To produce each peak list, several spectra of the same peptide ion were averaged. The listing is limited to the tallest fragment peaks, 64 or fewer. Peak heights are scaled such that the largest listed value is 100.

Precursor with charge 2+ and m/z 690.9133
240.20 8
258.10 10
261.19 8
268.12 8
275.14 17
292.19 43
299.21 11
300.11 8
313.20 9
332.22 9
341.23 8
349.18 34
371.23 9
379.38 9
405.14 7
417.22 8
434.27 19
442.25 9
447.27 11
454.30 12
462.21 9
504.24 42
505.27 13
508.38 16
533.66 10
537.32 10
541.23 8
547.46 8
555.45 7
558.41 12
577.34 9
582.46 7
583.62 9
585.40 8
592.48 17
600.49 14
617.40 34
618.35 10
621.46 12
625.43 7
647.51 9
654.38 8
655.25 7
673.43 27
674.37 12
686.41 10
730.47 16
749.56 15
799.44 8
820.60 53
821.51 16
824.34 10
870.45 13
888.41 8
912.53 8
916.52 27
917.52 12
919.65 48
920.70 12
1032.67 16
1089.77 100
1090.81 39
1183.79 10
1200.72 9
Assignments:
ion	m/z
b2-NH3	275.14
b2	292.19
b3-NH3	332.22
b3	349.18
y3	379.38
a4	434.27
b4	462.21
y4	508.38
y5	621.46
y6	749.56
y7	820.60
y7 M+1	821.51
y8	919.65
y8 M+1	920.70
y9	1032.67
y10	1089.77
y10 M+1	1090.81
Peptide: YQGLVAQIEL[Label:13C(6)]LK
Confidence: 0.99
Modifications: a heavy SILAC label on L10 | Cleavages seen: 8 of 11 | Protein match: Chaperedoxin (cnoX, P77395) | Location: 183-194

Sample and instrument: organism=Escherichia coli. Fragmentation: HCD. The fragment scans are low resolution (about ±0.5 m/z).